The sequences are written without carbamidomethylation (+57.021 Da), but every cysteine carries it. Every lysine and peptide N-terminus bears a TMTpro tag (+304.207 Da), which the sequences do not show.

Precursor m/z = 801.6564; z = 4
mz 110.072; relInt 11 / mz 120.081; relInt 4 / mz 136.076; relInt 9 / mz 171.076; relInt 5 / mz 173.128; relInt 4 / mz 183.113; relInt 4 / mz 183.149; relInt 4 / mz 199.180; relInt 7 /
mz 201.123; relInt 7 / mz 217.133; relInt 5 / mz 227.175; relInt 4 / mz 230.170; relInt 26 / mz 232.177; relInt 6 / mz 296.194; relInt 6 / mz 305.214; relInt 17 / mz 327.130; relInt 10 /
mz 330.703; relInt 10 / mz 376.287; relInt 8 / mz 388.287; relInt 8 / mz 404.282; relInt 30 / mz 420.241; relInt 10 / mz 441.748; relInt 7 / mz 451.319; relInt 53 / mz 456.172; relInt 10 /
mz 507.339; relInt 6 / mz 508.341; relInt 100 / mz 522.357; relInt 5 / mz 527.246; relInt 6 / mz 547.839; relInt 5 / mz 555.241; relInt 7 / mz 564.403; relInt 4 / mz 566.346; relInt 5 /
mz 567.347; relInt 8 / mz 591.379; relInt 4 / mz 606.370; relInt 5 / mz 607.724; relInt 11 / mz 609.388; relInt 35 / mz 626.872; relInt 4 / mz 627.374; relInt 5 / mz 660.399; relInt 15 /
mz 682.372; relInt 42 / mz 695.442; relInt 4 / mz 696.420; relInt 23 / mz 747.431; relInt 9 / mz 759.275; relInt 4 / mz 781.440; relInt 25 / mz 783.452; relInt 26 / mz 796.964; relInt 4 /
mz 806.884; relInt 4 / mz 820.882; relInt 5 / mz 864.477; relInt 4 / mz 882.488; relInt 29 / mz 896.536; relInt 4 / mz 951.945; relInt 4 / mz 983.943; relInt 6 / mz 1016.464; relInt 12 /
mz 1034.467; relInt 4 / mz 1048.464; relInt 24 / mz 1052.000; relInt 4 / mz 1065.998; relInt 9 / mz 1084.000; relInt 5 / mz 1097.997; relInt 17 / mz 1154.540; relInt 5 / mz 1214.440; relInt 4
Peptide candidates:
1) VYDVTPFM[Oxidation]DDHPGGDEVLLSSTGK, probability 99%
Modified residues: oxidation on M8
Theoretical neutral mass: 3202.5989 Da
Explained intensity: 72%
Cleavages seen: 15 of 23
Taxon: Arabidopsis thaliana
Precursor neutral mass: 3202.596 Da
Order not fixed by the main ion series: P6-H11, P12-D15
Explained peaks: H immonium = 110.072 | F immonium = 120.081 | Y immonium = 136.076 | internal VT-CO = 173.128 | internal VT-H2O = 183.113 | internal LL-CO = 199.180 | internal VT = 201.123 | internal LL = 227.175 | y3-H2O²⁺ = 296.194 | tag ion = 305.214 | internal PGGD = 327.130 | a1 = 376.287 | b1 = 404.282 | y1 = 451.319 | internal PGGDE = 456.172 | y2 = 508.341 | internal PGGDEV = 555.241 | b2 = 567.347 | y3-H2O = 591.379 | y3 = 609.388 | b3 = 682.372 | y4 = 696.420 | internal PFM[Oxidation]DDH = 759.275 | b4 = 781.440 | y5 = 783.452 | b11²⁺ = 820.882 | b5-H2O = 864.477 | b5 = 882.488 | y6 = 896.536 | b15²⁺ = 983.943 | b16²⁺ = 1048.464 | b17²⁺ = 1097.997 | b18²⁺ = 1154.540

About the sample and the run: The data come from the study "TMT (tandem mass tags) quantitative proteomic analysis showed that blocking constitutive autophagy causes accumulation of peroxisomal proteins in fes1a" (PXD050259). The sample comes from Arabidopsis thaliana. Sample details: material: seedlings; medium: MS solid medium. For digestion, trypsin was used. Mass spectrometer: Q Exactive HF. Fragmentation method: HCD.